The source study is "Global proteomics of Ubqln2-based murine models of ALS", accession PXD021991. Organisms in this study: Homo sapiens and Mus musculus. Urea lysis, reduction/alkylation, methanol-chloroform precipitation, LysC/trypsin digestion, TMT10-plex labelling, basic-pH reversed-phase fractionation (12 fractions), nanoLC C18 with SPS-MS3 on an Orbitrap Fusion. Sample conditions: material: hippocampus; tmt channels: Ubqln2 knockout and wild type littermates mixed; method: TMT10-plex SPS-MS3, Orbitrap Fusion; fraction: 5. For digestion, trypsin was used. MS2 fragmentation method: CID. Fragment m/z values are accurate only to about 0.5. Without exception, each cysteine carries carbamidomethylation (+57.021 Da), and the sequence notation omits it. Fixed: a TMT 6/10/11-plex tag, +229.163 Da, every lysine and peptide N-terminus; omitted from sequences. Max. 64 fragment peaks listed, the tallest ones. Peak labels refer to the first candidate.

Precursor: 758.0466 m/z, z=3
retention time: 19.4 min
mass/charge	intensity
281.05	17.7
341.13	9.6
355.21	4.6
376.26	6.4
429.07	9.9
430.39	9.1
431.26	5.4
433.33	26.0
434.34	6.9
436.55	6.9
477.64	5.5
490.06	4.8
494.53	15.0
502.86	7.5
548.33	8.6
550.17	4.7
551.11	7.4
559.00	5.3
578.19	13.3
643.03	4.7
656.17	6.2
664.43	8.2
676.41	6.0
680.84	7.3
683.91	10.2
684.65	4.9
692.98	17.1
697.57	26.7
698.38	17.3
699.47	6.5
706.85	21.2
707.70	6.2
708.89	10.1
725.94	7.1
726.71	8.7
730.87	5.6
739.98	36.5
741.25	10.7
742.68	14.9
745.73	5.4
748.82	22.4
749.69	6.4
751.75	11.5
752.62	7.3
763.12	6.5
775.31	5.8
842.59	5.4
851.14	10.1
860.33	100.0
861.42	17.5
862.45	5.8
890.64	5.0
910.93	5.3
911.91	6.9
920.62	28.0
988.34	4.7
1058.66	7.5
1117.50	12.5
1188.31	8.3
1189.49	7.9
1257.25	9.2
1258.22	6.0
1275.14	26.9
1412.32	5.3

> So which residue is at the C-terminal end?
It is lysine (K).

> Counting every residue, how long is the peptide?
Number of residues: 17.

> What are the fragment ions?
  376.26 y1
  433.33 y2
  548.33 y3
  676.41 y4
  860.33 y6
  578.19 y9(2+)
  643.03 y10(2+)
  429.07 y10(3+)
  775.31 b5
  988.34 b7
  1117.50 b8
  1188.31 b9
  706.85 b11(2+)
  920.62 b15(2+)
  550.17 b8-H2O(2+)
  434.34 y2 13C
  861.42 y6 13C

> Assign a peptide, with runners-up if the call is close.
SNSQENVEASHPSQDGK, very high, 99%

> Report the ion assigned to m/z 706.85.
The signal at m/z 706.85 corresponds to b11(2+), namely the first 11 residues (SNSQENVEASH), charge 2+.

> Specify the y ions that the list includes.
y1, y2, y3, y4, y6, y9 and y10.

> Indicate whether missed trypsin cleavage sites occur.
No site was missed.